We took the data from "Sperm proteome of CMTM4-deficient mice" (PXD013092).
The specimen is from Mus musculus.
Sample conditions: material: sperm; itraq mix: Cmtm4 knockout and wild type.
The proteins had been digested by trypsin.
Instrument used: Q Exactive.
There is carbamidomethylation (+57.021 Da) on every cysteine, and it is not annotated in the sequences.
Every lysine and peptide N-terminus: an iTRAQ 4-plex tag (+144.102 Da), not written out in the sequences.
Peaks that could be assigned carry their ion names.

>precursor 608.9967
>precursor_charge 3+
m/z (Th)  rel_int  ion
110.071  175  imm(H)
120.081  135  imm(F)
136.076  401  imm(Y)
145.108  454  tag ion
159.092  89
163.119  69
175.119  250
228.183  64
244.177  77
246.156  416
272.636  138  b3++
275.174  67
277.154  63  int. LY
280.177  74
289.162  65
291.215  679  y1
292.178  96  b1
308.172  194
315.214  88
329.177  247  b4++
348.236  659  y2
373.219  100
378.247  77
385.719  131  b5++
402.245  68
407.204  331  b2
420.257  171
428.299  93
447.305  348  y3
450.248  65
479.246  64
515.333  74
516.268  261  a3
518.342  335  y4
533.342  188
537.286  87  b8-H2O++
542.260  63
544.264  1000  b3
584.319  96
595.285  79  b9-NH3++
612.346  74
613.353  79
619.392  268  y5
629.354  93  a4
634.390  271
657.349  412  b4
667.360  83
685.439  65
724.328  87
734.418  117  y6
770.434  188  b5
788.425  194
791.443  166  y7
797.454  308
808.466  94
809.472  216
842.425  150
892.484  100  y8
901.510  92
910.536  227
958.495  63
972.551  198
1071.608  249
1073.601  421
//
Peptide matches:
#1 FDHILYTGN(deam)TAVGK (confidence 99%)
Modifications: deamidation on N9; Molecular formula: C78[13C]6H129N19[15N]2O24; Explained intensity: 56%; Bond coverage: 13 of 13; Neutral mass: 1823.968 Da; Order taken from the database: none